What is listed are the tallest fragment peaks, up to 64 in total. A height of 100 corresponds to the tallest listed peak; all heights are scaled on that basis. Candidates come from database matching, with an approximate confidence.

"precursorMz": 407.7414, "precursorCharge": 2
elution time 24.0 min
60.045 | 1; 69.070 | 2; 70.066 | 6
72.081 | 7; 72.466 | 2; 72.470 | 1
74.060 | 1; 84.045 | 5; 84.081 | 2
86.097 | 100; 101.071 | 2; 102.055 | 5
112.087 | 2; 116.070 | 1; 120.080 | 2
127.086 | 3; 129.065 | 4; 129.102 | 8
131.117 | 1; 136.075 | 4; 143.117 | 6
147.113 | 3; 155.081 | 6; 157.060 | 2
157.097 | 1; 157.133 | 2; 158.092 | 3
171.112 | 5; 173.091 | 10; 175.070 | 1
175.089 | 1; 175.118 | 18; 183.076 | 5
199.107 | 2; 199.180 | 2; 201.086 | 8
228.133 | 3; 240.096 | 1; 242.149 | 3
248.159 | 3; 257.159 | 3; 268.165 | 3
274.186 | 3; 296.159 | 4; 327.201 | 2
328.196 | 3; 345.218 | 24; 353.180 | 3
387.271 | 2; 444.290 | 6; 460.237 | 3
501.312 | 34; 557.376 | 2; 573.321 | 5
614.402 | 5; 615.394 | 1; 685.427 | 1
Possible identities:
#1 EAIGVAVR | 0.99
Modifications: none
Molecular formula: C35H63N11O11
Calculated mass: 813.4709 Da
Share of listed intensity explained: 70%
Bond coverage: 6 of 7
Protein's organism: Nitrospira moscoviensis
Peak identities: 72.081 is immonium V; 84.045 is immonium E-H2O; 86.097 is immonium L/I; 102.055 is a1; 112.087 is immonium R-NH3; 129.102 is GV-CO internal; 143.117 is IG-CO internal; 157.097 is GV internal; 158.092 is y1-NH3; 171.112 is IG internal; 173.091 is a2; 175.118 is y1; 183.076 is b2-H2O; 201.086 is b2; 228.133 is GVA internal; 242.149 is AIG internal; 257.159 is y2-NH3; 274.186 is y2; 296.159 is b3-H2O; 327.201 is GVAV internal; 328.196 is y3-NH3; 353.180 is b4-H2O; 444.290 is y4; 501.312 is y5; 685.427 is y7

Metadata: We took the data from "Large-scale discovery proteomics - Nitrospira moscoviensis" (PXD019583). Source species: Nitrospira moscoviensis. Conditions of this sample: run type: fraction series; strain: M-1; genome: NZ_CP011801.1; material: cells; medium: NOB mineral salts medium with nitrite; setting: membrane bioreactor, steady state; extract: soluble protein fraction, high pH reversed-phase fractionated; fraction: high pH fraction 2. The peptides result from digestion with trypsin. Note that the instrument was Q Exactive.